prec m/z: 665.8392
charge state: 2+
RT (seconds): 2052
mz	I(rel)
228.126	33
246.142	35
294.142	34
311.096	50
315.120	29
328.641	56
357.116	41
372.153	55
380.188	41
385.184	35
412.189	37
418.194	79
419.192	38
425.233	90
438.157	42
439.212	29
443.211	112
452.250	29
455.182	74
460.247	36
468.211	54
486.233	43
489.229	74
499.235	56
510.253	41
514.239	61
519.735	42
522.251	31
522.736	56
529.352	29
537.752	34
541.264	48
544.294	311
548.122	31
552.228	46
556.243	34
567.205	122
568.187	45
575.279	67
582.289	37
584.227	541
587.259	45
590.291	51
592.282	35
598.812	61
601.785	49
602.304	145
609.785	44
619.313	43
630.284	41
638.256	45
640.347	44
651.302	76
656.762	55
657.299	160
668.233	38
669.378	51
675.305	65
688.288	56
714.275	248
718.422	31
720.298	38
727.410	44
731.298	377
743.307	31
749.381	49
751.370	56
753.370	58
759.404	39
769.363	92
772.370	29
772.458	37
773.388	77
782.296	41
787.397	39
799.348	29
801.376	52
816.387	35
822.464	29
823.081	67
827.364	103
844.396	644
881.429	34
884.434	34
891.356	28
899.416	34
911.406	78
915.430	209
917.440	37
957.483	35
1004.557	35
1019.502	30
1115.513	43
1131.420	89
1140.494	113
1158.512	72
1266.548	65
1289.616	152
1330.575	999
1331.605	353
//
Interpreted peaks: nothing assigned
First choice: unidentified
Neutral mass: 1329.664 Da

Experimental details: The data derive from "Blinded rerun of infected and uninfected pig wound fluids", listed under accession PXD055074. This one is from Sus scrofa domesticus. Protease used: trypsin. Spectra were acquired on timsTOF HT.